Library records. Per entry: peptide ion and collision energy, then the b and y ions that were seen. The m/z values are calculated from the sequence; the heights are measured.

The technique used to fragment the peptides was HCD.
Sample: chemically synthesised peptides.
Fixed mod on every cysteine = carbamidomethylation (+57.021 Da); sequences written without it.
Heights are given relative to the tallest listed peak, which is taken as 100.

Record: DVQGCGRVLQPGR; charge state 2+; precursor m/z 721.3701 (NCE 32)
175.119=13% = y1
215.103=5% = b2
329.193=24% = y3
343.161=5% = b3
457.252=7% = y4
570.336=4% = y5
605.803=5% = b11++
614.322=4% = y11++
663.857=100% = y12++
669.404=10% = y6
773.336=4% = b7
872.404=3% = b8
985.488=7% = b9
1113.547=29% = b10
1267.621=9% = b12

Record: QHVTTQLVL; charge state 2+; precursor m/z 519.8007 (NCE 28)
132.102=19% = y1
231.170=27% = y2
266.125=3% = b2
348.177=20% = b6++
365.193=6% = b3
404.719=24% = b7++
454.253=5% = b8++
466.241=3% = b4
567.289=4% = b5
695.347=72% = b6
808.431=100% = b7
907.500=12% = b8

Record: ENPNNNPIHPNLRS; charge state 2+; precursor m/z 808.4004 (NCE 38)
244.093=12% = b2
262.151=4% = y2
375.235=6% = y3
467.267=6% = y8++
489.278=5% = y4
586.331=100% = y5
686.858=4% = y12++
723.390=45% = y6
836.474=10% = y7
933.526=71% = y8
1047.569=15% = y9
1161.612=10% = y10
1275.655=6% = y11
1372.708=6% = y12

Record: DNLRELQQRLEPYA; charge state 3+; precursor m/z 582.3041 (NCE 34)
230.077=5% = b2
253.118=8% = y2
350.171=11% = y3
371.198=1% = b6++
499.262=1% = b4
577.307=12% = b9++
628.305=2% = b5
633.849=8% = b10++
698.371=100% = b11++
741.389=2% = b6
746.897=28% = b12++
758.418=2% = y12++
815.439=6% = y13++
828.429=17% = b13++

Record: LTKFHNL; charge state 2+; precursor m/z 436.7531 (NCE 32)
132.102=16% = y1
215.139=29% = b2
246.145=23% = y2
314.184=11% = b5++
329.687=16% = y5++
343.234=3% = b3
371.206=26% = b6++
380.211=61% = y6++
383.204=97% = y3
490.302=9% = b4
530.272=58% = y4
627.361=19% = b5
658.367=69% = y5
741.404=15% = b6
759.415=100% = y6

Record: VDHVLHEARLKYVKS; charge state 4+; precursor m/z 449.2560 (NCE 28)
106.050=14% = y1
215.103=10% = b2
234.145=10% = y2
333.213=2% = y3
351.190=9% = b6++
352.162=20% = b3
410.903=8% = y10+++
415.711=3% = b7++
448.598=4% = y11+++
451.230=7% = b4
481.621=8% = y12+++
482.801=13% = y8++
487.937=2% = b12+++
496.277=2% = y4
520.960=7% = b13+++
527.307=61% = y13+++
547.322=23% = y9++
563.658=13% = b14+++
564.314=11% = b5
565.649=100% = y14+++
615.851=11% = y10++
649.870=4% = b11++
672.393=16% = y11++
721.928=12% = y12++
731.402=13% = b12++
780.936=4% = b13++

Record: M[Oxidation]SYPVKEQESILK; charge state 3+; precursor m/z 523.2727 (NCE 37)
147.113=81% = y1
235.075=53% = b2
260.197=63% = y2
373.281=8% = y3
398.138=38% = b3
460.313=27% = y4
487.779=56% = y8++
495.191=1% = b4
537.314=24% = y9++
585.840=100% = y10++
589.356=18% = y5
594.259=2% = b5
667.372=10% = y11++
710.888=1% = y12++
717.414=18% = y6
846.457=45% = y7
974.552=48% = y8
1073.620=15% = y9
1170.673=7% = y10

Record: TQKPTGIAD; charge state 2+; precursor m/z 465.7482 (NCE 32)
134.045=77% = y1
205.082=100% = y2
230.114=44% = b2
307.169=3% = b6++
358.208=7% = b3
363.711=3% = b7++
415.224=3% = y8++
455.261=9% = b4
556.309=4% = b5
573.288=14% = y6
613.330=51% = b6
701.383=52% = y7
726.414=50% = b7
797.452=4% = b8
829.441=2% = y8

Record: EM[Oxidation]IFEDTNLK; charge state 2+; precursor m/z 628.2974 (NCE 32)
147.113=9% = y1
260.197=9% = y2
277.085=45% = b2
374.240=9% = y3
390.169=7% = b3
433.716=2% = y7++
475.287=25% = y4
490.258=2% = y8++
537.238=1% = b4
590.314=32% = y5
719.357=57% = y6
866.425=100% = y7
979.509=55% = y8

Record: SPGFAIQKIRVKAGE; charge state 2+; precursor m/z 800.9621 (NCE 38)
148.060=22% = y1
185.092=53% = b2
205.082=3% = y2
242.114=92% = b3
389.182=24% = b4
404.214=16% = y4
450.785=3% = y8++
460.219=40% = b5
503.282=12% = y5
514.814=4% = y9++
549.825=3% = b10++
571.356=10% = y10++
573.303=11% = b6
606.875=9% = y11++
659.383=38% = y6
680.409=5% = y12++
698.925=5% = b13++
708.920=4% = y13++
757.446=17% = y14++
772.468=51% = y7
900.562=58% = y8
942.541=3% = b9
1028.621=100% = y9
1098.642=5% = b10
1141.705=80% = y10
1212.742=80% = y11
1359.811=14% = y12
1416.832=39% = y13